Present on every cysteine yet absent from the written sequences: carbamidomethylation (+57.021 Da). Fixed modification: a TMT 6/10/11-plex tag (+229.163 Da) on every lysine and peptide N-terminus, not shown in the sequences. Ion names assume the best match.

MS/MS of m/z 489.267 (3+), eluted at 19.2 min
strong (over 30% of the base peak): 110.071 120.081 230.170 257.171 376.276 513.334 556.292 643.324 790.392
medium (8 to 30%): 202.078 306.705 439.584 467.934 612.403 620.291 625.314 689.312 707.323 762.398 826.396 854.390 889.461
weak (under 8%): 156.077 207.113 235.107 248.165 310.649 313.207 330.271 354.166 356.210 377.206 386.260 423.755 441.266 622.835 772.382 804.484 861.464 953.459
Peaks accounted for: 376.276 (y1 +K), 513.334 (y2 +H), 257.171 (y2 2+), 612.403 (y3 +V), 306.705 (y3 2+), 423.755 (y5 2+ +SF), 377.206 (b1 +M(ox)), 620.291 (b3 +QD), 707.323 (b4 +S), 854.390 (b5 +F), 953.459 (b6 +V), 441.266 (b2-CH4SO), 556.292 (b3-CH4SO), 643.324 (b4-CH4SO), 689.312 (b4-H2O), 790.392 (b5-CH4SO), 889.461 (b6-CH4SO), 826.396 (a5), 467.934 (parent-CH4SO 3+), 207.113 (internal-SF-CO), 235.107 (internal-SF), 110.071 (immonium H), 120.081 (immonium F), 230.170 (intact tag)
Match: M(ox)QDSFVHK
Conf.: firm, 99%
Modified residues: oxidation on M1 | Molecular formula: C59[13C]8H106N14[15N]2O18S | Explained intensity: 87% | Protein: Protein-L-isoaspartate O-methyltransferase (pcm, A0A411DMJ6) | Protein positions: 1-8 | Measured neutral mass: 1464.779 Da

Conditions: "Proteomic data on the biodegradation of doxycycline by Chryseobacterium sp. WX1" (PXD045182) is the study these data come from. Origin (species): Chryseobacterium sp. P567. Recorded for this sample: strain: WX1; material: cells; time: 24 h; medium: doxycycline degradation medium. Digestion protease: trypsin. Peptides were fragmented with HCD and the spectra were recorded on Orbitrap Exploris 480.